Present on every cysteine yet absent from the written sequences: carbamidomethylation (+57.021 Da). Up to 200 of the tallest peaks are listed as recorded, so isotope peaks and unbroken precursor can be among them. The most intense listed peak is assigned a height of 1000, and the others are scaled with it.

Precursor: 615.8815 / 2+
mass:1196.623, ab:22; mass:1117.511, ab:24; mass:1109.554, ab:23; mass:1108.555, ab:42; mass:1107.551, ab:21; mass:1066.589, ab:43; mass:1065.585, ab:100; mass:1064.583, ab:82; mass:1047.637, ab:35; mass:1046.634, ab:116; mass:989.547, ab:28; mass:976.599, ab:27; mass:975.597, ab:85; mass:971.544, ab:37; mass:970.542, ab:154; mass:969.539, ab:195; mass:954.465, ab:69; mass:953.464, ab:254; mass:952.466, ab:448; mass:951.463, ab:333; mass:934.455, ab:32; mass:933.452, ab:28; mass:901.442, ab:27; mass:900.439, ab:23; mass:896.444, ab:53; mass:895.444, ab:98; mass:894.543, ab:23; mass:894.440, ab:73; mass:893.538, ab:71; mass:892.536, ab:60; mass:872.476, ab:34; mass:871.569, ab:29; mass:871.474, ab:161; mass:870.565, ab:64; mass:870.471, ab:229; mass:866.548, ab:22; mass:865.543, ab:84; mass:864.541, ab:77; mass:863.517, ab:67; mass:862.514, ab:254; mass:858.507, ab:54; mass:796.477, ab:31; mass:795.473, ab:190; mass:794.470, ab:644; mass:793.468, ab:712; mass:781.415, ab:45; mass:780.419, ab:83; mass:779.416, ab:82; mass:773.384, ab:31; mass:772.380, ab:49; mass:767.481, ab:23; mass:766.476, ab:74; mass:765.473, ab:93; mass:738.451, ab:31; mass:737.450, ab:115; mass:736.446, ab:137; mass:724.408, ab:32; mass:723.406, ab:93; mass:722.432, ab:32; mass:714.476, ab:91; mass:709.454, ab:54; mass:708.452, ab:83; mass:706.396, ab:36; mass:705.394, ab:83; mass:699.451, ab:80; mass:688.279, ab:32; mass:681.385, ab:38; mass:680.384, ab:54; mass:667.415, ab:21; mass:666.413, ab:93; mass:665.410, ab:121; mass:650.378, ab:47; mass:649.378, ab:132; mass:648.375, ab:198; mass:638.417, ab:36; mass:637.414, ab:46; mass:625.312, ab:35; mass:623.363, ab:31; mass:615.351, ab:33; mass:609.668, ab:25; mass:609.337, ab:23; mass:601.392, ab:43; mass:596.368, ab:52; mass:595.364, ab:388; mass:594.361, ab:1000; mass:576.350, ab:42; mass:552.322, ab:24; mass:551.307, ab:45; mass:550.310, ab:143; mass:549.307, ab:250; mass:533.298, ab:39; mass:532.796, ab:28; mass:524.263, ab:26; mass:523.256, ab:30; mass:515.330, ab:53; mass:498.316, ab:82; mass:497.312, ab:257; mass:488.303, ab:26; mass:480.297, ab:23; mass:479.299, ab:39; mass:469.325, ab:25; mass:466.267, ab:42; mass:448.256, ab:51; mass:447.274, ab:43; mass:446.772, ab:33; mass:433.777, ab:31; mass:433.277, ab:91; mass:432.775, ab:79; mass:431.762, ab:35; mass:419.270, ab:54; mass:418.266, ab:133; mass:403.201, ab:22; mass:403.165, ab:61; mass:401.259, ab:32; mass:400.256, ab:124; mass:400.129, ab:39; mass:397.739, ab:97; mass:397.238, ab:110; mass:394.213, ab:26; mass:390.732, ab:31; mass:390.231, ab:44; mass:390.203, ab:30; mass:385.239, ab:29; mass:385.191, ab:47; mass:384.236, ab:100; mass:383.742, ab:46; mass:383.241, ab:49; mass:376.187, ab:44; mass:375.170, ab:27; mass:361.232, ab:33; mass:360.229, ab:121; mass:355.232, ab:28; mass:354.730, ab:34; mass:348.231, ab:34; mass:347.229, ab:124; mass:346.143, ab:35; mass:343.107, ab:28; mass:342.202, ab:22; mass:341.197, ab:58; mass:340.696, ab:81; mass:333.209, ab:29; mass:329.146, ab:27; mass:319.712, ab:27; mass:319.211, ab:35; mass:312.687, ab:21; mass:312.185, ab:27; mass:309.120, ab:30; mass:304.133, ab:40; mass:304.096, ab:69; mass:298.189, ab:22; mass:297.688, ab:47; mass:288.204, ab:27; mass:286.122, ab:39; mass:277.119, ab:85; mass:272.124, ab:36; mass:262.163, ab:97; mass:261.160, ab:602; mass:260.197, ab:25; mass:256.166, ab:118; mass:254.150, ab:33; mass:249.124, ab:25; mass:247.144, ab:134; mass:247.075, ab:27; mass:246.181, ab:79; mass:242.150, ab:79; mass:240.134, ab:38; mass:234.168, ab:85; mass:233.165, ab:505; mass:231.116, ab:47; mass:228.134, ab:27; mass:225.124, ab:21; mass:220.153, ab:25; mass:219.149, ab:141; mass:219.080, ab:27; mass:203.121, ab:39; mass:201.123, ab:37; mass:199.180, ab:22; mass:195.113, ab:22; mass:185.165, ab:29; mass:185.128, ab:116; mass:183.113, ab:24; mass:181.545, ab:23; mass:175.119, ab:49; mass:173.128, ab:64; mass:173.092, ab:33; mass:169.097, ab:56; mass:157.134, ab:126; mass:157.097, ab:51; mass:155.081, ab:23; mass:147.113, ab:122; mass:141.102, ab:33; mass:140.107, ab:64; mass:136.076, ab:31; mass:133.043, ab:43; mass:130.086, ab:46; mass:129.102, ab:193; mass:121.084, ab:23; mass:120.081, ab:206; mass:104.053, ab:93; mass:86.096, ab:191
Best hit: ALAIYK[+56.0262]QVLR
ID confidence: about even
Annotated peaks: 86.096 imm(L/I) | 136.076 imm(Y) | 157.134 a2 | 175.119 y1 | 185.128 b2 | 256.166 b3 | 288.204 y2 | 431.762 y6^2 | 488.303 y7^2 | 515.330 y4 | 699.451 y5 | 862.514 y6 | 863.517 y6 13C | 975.597 y7 | 976.599 y7 13C | 1046.634 y8 | 1047.637 y8 13C

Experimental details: Species listed for the study: Escherichia coli and Homo sapiens. Recorded for this sample: strain: A549; material: cells; treatment: 4% formaldehyde fixation; dose: 1 mM labeling reagent; time: 30 min labeling; medium: Ham's F-12K with 10% FBS. Proteins were cut into peptides with trypsin. The measurements used Orbitrap Eclipse as the mass spectrometer and HCD for fragmentation.